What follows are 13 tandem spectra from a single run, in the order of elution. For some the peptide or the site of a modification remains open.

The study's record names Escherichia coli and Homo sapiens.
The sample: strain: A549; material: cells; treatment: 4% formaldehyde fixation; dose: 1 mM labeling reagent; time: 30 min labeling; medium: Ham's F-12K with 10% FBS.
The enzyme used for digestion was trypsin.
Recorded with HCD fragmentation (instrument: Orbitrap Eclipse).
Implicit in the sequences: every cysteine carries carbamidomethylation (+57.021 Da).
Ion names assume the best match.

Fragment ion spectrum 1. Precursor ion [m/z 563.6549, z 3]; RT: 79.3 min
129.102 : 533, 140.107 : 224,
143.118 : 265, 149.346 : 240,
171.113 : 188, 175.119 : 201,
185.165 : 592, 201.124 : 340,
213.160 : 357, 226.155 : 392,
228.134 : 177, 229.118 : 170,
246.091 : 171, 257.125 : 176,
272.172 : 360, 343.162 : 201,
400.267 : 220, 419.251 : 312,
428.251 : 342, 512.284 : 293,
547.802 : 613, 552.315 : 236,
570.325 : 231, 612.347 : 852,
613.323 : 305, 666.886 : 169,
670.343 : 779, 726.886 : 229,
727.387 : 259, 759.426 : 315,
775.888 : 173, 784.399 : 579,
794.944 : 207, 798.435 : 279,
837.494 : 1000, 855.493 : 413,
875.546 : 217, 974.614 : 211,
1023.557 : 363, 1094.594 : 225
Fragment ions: {"175.119": "y1+", "875.546": "y6+", "974.614": "y7+", "666.886": "y11++", "759.426": "y13++", "794.944": "y14++", "171.113": "b2+", "228.134": "b3+", "143.118": "a2+"}
Peptide call: VAGQDGSVVQFKIK[Propionyl]R at M+1
ID confidence: 20%
Lower-ranked matches: VAGQDGSVVQFK[Propionyl]IKR at M+1 (20%)
Too few site-determining ions to place the modification firmly.

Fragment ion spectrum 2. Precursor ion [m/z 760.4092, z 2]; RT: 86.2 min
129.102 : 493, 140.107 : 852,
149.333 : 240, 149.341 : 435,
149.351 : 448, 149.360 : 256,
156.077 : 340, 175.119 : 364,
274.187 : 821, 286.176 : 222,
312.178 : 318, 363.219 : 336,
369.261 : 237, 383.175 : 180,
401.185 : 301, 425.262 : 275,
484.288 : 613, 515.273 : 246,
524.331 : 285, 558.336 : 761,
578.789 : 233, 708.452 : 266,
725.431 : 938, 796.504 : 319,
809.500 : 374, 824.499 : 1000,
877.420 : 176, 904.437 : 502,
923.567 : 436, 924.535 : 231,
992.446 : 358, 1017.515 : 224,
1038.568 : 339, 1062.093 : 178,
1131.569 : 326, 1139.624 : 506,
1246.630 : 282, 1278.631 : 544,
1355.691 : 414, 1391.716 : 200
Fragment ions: {"175.119": "y1+", "274.187": "y2+", "904.437": "y7+", "1017.515": "y8+", "1131.569": "y9+", "1278.631": "y10+", "1391.716": "y11+", "1246.630": "b10+"}
Peptide call: KLFNLSK[Propionyl]EDDVR
ID confidence: 90%
Lower-ranked matches: none

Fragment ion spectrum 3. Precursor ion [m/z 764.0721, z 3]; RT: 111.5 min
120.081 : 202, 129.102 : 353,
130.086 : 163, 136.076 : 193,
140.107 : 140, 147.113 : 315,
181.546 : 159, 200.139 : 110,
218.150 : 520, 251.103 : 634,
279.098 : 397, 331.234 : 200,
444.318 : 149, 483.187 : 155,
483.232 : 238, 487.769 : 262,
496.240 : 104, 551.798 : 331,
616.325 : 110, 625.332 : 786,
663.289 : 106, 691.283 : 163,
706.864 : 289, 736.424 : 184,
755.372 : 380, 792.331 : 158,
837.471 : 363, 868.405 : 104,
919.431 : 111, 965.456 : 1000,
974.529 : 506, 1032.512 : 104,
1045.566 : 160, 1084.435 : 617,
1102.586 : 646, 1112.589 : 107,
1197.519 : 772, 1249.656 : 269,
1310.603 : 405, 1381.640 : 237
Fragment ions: {"147.113": "y1+", "496.240": "y4+", "868.405": "y8+", "965.456": "y9+", "483.232": "y9++", "1112.589": "b10+", "129.102": "y1-H2O+", "130.086": "y1-NH3+", "136.076": "imm(Y)"}
Peptide call: GK[Propionyl]EDALVTKNLVPGESVYGEK at M+1
ID confidence: 30%
Lower-ranked matches: GKEDALVTK[Propionyl]NLVPGESVYGEK at M+1 (10%)
Too few site-determining ions to place the modification firmly.

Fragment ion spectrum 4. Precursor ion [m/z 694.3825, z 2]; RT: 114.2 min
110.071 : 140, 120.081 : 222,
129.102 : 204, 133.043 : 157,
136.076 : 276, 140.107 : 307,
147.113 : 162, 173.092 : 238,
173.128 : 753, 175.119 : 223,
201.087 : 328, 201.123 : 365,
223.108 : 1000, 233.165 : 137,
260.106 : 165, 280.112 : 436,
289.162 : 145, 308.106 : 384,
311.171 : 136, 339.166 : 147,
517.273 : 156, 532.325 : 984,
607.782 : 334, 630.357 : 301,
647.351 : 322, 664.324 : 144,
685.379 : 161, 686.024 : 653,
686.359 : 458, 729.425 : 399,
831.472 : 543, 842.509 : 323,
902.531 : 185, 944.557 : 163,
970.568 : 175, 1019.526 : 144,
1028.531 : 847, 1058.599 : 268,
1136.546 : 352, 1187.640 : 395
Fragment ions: {"175.119": "y1+", "532.325": "y4+", "647.351": "y5+", "831.472": "y6+", "944.557": "y7+", "1058.599": "y8+", "1187.640": "y9+", "201.123": "b2+", "173.128": "a2+", "685.379": "precursor-H2O++", "120.081": "imm(F)"}
Peptide call: TVENIK[Propionyl]DPLFR
ID confidence: 90%
Lower-ranked matches: none

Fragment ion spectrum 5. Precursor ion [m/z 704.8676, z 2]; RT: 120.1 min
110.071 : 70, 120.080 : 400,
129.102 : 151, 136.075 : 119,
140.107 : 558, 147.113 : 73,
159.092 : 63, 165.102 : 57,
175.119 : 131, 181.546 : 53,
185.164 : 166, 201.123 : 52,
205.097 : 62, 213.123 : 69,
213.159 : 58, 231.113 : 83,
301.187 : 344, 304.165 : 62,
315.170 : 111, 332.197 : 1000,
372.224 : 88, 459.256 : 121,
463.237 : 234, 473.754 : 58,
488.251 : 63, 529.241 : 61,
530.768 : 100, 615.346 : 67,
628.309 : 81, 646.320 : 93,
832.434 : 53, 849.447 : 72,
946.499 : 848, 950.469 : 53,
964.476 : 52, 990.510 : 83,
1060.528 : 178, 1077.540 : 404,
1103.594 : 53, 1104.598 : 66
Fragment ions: {"147.113": "y1+", "301.187": "y3+", "372.224": "y4+", "459.256": "y5+", "615.346": "y7+", "849.447": "y9+", "946.499": "y10+", "473.754": "y10++", "1077.540": "y11+", "332.197": "b2+", "463.237": "b3+", "129.102": "y1-H2O+", "315.170": "b2-NH3+", "205.097": "internal FG", "304.165": "internal FGV", "488.251": "internal PSFGV", "120.080": "imm(F)"}
Peptide call: FK[Propionyl]MPSFGVSAPGK
ID confidence: 90%
Lower-ranked matches: none

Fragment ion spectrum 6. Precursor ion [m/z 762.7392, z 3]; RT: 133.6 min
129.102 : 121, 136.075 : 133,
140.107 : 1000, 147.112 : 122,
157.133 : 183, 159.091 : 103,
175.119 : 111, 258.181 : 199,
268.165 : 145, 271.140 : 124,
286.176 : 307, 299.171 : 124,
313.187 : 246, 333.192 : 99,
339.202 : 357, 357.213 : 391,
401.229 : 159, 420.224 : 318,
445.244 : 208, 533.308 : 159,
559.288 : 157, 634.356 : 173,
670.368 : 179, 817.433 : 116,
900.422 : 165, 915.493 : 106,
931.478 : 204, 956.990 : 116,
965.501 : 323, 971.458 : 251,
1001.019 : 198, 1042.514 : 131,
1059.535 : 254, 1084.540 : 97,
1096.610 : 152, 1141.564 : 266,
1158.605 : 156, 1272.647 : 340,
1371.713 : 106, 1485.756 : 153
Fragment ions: {"147.112": "y1+", "333.192": "y2+", "420.224": "y3+", "533.308": "y4+", "670.368": "y5+", "817.433": "y6+", "931.478": "y7+", "1059.535": "y8+", "1158.605": "y9+", "1272.647": "y10+", "1371.713": "y11+", "1485.756": "y12+", "965.501": "y15++", "1001.019": "y16++", "286.176": "b2+", "357.213": "b3+", "401.229": "b6++", "915.493": "b7+", "129.102": "y1-H2O+", "1042.514": "y8-NH3+", "956.990": "y15-NH3++", "268.165": "b2-H2O+", "339.202": "b3-H2O+", "157.133": "a1+", "258.181": "a2+", "299.171": "internal K[Propionyl]N", "313.187": "internal VNV", "445.244": "internal PYK[Propionyl]", "559.288": "internal PYK[Propionyl]N", "136.075": "imm(Y)", "159.091": "imm(W)"}
Peptide call: K[Propionyl]TAPYK[Propionyl]NVNVQNFHISWK
ID confidence: 45%
Lower-ranked matches: [Propionyl]-KTAPYK[Propionyl]NVNVQNFHISWK (40%)
Too few site-determining ions to place the modification firmly.

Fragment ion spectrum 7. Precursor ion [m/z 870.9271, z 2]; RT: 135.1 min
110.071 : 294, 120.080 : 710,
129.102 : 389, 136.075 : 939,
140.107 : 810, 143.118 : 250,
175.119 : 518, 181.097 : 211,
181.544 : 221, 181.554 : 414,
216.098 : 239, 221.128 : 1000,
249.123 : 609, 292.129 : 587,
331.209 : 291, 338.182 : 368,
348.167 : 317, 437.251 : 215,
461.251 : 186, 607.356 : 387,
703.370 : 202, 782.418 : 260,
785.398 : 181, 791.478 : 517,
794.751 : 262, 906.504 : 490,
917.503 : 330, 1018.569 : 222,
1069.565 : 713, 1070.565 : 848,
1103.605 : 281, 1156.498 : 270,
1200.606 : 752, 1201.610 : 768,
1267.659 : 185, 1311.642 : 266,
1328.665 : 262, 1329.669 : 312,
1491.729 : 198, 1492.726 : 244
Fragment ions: {"175.119": "y1+", "338.182": "y2+", "437.251": "y3+", "607.356": "y5+", "791.478": "y6+", "906.504": "y7+", "1069.565": "y8+", "1200.606": "y9+", "1328.665": "y10+", "1491.729": "y11+", "249.123": "b2+", "1311.642": "y10-NH3+", "221.128": "a2+", "292.129": "internal YQ", "120.080": "imm(F)", "136.075": "imm(Y)", "1070.565": "y8+ 13C", "1201.610": "y9+ 13C", "1329.669": "y10+ 13C", "1492.726": "y11+ 13C"}
Peptide call: TFYQMYDK[Propionyl]GLVYR at M+1
ID confidence: 90%
Lower-ranked matches: none

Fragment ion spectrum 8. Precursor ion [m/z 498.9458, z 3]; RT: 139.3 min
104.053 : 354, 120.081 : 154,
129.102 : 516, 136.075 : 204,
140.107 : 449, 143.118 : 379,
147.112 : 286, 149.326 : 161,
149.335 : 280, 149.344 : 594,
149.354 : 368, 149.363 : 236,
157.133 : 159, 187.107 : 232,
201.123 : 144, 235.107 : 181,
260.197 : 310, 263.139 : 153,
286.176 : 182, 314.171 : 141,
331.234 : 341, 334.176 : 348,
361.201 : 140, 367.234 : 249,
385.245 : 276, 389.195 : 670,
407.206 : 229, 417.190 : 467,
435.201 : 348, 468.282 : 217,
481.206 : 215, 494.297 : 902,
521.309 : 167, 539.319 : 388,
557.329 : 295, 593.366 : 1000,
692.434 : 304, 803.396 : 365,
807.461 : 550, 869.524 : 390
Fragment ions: {"147.112": "y1+", "260.197": "y2+", "331.234": "y3+", "494.297": "y4+", "593.366": "y5+", "692.434": "y6+", "807.461": "y7+", "286.176": "b2+", "385.245": "b3+", "557.329": "b5+", "803.396": "b7+", "129.102": "y1-H2O+", "367.234": "b3-H2O+", "468.282": "b4-H2O+", "539.319": "b5-H2O+", "157.133": "a1+", "201.123": "internal TV", "235.107": "internal YA", "263.139": "internal VY", "314.171": "internal DVV", "334.176": "internal VYA", "104.053": "imm(M)", "136.075": "imm(Y)"}
Peptide call: K[Propionyl]TVTAMDVVYALK
ID confidence: 50%
Lower-ranked matches: [Propionyl]-KTVTAMDVVYALK (40%)
Too few site-determining ions to place the modification firmly.

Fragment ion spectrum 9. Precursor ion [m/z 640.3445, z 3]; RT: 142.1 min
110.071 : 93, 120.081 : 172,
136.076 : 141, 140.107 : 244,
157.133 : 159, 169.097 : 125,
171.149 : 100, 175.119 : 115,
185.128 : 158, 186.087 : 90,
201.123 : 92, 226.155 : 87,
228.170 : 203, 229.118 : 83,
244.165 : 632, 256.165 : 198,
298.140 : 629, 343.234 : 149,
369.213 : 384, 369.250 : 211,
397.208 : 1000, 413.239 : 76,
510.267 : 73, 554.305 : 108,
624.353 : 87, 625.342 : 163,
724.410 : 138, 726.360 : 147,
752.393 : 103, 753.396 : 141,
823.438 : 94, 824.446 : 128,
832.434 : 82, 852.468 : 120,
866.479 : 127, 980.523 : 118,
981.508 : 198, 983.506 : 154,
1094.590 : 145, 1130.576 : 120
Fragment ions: {"175.119": "y1+", "554.305": "y4+", "625.342": "y5+", "724.410": "y6+", "852.468": "y7+", "983.506": "y8+", "1130.576": "y9+", "726.360": "y12++", "832.434": "y14++", "256.165": "b2+", "369.250": "b3+", "185.128": "b3++", "157.133": "a1+", "228.170": "a2+", "110.071": "imm(H)", "120.081": "imm(F)", "136.076": "imm(Y)"}
Peptide call: K[Propionyl]ALVTGYFMQVAHLER
ID confidence: 85%
Lower-ranked matches: [Propionyl]-KALVTGYFMQVAHLER (5%)
Too few site-determining ions to place the modification firmly.

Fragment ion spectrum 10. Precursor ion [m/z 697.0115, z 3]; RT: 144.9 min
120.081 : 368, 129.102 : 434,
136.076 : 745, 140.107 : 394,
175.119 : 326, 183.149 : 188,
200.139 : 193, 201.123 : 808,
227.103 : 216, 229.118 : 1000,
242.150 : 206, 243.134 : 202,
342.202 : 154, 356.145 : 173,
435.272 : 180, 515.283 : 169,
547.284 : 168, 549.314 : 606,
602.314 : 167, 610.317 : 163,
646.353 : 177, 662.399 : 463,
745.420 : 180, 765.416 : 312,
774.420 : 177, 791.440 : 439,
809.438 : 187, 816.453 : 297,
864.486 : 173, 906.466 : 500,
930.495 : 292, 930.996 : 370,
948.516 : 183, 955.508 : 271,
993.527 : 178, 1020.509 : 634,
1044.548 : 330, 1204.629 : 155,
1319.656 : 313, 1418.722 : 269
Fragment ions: {"765.416": "y7+", "864.486": "y8+", "993.527": "y9+", "610.317": "y11++", "129.102": "y1-H2O+", "120.081": "imm(F)", "136.076": "imm(Y)"}
Peptide call: GETK[Propionyl]SFYPEEVSSMVLTK at M+1
ID confidence: 40%
Lower-ranked matches: none

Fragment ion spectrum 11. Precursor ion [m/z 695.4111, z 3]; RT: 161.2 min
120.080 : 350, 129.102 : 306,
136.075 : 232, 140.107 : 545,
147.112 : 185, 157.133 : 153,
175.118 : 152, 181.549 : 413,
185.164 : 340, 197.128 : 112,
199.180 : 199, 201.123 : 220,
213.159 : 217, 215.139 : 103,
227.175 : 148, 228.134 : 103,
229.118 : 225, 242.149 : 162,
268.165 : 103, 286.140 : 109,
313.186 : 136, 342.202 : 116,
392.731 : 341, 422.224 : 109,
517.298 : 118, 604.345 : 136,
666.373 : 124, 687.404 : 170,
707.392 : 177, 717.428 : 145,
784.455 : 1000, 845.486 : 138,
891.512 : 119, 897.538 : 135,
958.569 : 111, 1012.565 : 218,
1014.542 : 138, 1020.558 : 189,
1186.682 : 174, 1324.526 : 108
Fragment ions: {"147.112": "y1+", "517.298": "y5+", "687.404": "y7+", "784.455": "y8+", "392.731": "y8++", "897.538": "y9+", "1012.565": "y10+", "604.345": "b5+", "717.428": "b6+", "845.486": "b7+", "958.569": "b8+", "1186.682": "b10+", "129.102": "y1-H2O+", "201.123": "y2-NH3+", "199.180": "internal LL-CO", "227.175": "internal LL", "229.118": "internal LD", "242.149": "internal IQ", "268.165": "internal LPG", "313.186": "internal GAK[Propionyl]", "342.202": "internal LLD", "136.075": "imm(Y)"}
Peptide call: YKGAK[Propionyl]IQLLDLPGIIEGAK at M+1
ID confidence: 65%
Lower-ranked matches: YK[Propionyl]GAKIQLLDLPGIIEGAK at M+1 (10%)
Too few site-determining ions to place the modification firmly.

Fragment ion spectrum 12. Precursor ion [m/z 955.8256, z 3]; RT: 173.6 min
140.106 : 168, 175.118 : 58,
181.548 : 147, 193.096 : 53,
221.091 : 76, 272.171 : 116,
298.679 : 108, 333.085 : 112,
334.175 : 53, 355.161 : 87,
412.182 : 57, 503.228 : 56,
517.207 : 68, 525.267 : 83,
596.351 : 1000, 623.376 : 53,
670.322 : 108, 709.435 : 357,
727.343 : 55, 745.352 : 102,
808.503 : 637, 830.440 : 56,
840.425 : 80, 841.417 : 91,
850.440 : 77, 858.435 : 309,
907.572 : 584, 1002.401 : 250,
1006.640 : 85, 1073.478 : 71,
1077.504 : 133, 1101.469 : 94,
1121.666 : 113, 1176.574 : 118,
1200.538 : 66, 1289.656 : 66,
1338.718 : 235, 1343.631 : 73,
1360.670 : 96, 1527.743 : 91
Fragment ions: {"175.118": "y1+", "272.171": "y2+", "596.351": "y6+", "298.679": "y6++", "709.435": "y7+", "808.503": "y8+", "907.572": "y9+", "1006.640": "y10+", "1121.666": "y11+", "1338.718": "y13+", "221.091": "b2+", "334.175": "b3+", "745.352": "b7+", "858.435": "b8+", "1343.631": "b12+", "1527.743": "b13+", "727.343": "b7-H2O+", "840.425": "b8-H2O+", "193.096": "a2+", "830.440": "a8+", "333.085": "internal GCD", "355.161": "internal PEQ", "412.182": "internal GPEQ", "517.207": "internal K[Propionyl]GCD", "670.322": "internal PDCLK[Propionyl]"}
Peptide call: GYLGPEQLPDCLK[Propionyl]GCDVVVIPAGVPR
ID confidence: 90%
Lower-ranked matches: none

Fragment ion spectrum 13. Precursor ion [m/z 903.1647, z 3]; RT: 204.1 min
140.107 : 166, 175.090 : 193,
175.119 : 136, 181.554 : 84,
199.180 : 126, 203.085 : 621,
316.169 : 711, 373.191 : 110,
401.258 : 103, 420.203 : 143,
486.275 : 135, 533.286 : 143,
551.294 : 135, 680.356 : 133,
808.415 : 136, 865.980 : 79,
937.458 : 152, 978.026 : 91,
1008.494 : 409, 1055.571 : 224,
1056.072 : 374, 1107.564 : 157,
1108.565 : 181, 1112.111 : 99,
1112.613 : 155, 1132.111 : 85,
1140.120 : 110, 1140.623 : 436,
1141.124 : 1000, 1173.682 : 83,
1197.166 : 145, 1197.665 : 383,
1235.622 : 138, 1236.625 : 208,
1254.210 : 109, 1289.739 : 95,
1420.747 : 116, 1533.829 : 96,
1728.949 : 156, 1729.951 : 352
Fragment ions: {"175.119": "y1+", "420.203": "y3+", "533.286": "y4+", "680.356": "y5+", "808.415": "y6+", "937.458": "y7+", "1008.494": "y8+", "1107.564": "y9+", "1235.622": "y10+", "1728.949": "y14+", "1140.120": "y20++", "203.085": "b2+", "316.169": "b3+", "486.275": "b5+", "175.090": "a2+", "1108.565": "y9+ 13C", "1236.625": "y10+ 13C"}
Peptide call: MALIGLGVSHPVLK[Propionyl]QVAEQFLNMR
ID confidence: 90%
Lower-ranked matches: none